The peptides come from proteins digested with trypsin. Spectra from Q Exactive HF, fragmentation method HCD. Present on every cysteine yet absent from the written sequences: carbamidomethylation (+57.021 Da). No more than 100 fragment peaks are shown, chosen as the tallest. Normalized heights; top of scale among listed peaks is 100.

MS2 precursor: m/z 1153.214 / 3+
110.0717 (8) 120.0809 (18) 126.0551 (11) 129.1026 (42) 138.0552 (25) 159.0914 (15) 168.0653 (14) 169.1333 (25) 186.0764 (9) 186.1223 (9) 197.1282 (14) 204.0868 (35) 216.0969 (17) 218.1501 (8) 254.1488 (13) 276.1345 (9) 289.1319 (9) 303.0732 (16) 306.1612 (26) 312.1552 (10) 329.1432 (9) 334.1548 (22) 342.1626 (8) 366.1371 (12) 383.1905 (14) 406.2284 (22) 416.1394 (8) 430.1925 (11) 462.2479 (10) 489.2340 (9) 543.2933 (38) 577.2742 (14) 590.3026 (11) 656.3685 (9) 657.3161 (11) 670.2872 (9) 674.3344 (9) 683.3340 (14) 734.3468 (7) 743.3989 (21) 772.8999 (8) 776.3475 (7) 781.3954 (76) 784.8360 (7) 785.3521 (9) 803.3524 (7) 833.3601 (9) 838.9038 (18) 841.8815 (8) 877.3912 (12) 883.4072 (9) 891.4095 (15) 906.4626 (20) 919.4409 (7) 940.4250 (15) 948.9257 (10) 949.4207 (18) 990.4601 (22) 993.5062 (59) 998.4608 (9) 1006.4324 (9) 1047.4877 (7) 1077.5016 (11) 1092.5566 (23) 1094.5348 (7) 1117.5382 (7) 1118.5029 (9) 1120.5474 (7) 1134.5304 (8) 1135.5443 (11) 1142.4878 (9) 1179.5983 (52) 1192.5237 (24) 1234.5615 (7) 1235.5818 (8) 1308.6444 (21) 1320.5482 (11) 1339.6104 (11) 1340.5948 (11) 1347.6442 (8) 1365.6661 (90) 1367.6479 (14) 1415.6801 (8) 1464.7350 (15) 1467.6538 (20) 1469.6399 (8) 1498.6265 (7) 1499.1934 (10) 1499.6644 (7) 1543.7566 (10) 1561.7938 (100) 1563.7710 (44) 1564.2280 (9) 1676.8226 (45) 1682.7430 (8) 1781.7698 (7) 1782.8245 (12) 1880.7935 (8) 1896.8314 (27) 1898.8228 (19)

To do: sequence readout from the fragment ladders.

Precursor m/z 1153.214, charge 3+, neutral mass 3456.620 Da.

y series (read from the C-terminus; start 19.018, water plus a proton):
y2 218.1501: +199.1323 = tentatively A + K, order unknown
y4 406.2284: +188.0783 = tentatively G + M, or S + T, order unknown
y5 543.2933: +137.0649 = H
y6 656.3685: +113.0752 = L/I
y7 743.3989: +87.0304 = S
y8 906.4626: +163.0637 = Y
y9 993.5062: +87.0436 = S
y10 1092.5566: +99.0504 = V
y11 1179.5983: +87.0417 = S
y12 1308.6444: +129.0461 = E
y13 1365.6661: +57.0217 = G
y14 1464.7350: +99.0689 = V
y15 1561.7938: +97.0588 = P
y16 1676.8226: +115.0288 = D
From the last y ion to the intact peptide (MH+): 1780.80 = a gap (residues unknown)

b ladder from the N-terminus, baseline proton = 1.007:
b2 334.1548: +333.1475 = tentatively F + W, order unknown
b3 462.2479: +128.0931 = K
b4 577.2742: +115.0263 = perhaps D
b? 877.3912: +300.1170 = tentatively H + Y, or N + W, order unknown
b? 990.4601: +113.0689 = L/I
b? 1077.5016: +87.0415 = S
b? 1192.5237: +115.0221 = D
b? 1339.6104: +147.0867 = F
b? 1467.6538: +128.0434 = Q
b? 1682.7430: +215.0892 = tentatively N + T, or Q + S, order unknown
b? 1896.8314: +214.0884 = tentatively D + V, order unknown

Given the precursor mass, the b ion at 1682.7430 and the y ion at 1676.8226 break bonds that are 99.07 apart: V

The steps fix <gap 333.1475>K<gap 115.0263><gap 300.1170>LSDFQ<gap 215.0892>VDPVGESVSYSLH<gap 188.0783><gap 199.1323>, where a mass stands for residues that they leave open. Read L as L or I.

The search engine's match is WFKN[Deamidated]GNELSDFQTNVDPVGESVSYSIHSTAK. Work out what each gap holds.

333.1475 Da is WF, whose residues add up to 333.148.
115.0263 Da is N[Deamidated], whose residues add up to 115.027.
300.1170 Da is GNE, whose residues add up to 300.107.
215.0892 Da is TN, whose residues add up to 215.091.
188.0783 Da is ST, whose residues add up to 188.080.
199.1323 Da is AK, whose residues add up to 199.132.
Total: 3456.611 Da calculated, 3456.620 Da from the precursor.

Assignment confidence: 95%
Fragment annotation:
ion	m/z
y2	218.1501
y4	406.2284
y5	543.2933
y6	656.3685
y7	743.3989
y8	906.4626
y9	993.5062
y10	1092.5566
y11	1179.5983
y11²⁺	590.3026
y12	1308.6444
y13	1365.6661
y13²⁺	683.3340
y14	1464.7350
y15	1561.7938
y15²⁺	781.3954
y16	1676.8226
y16²⁺	838.9038
y23²⁺	1234.5615
b2	334.1548
b3	462.2479
b4	577.2742
b7	877.3912
b8	990.4601
b9	1077.5016
b10	1192.5237
b11	1339.6104
b12	1467.6538
b14	1682.7430
b14²⁺	841.8815
b15²⁺	891.4095
b16	1896.8314
b16²⁺	948.9257
y1-H2O	129.1026
y13-H2O	1347.6442
y13-H2O²⁺	674.3344
y15-H2O	1543.7566
b7-H2O²⁺	430.1925
b13-NH3²⁺	776.3475
b14-NH3²⁺	833.3601
b16-NH3²⁺	940.4250
a2	306.1612
PV-CO internal	169.1333
PV internal	197.1282
TN internal	216.0969
PVG internal	254.1488
FQ internal	276.1345
VDP internal	312.1552
NVD internal	329.1432
PVGE internal	383.1905
N[Deamidated]GNE internal	416.1394
imm. H	110.0717
imm. F	120.0809
imm. W	159.0914
b16²⁺ isotope	949.4207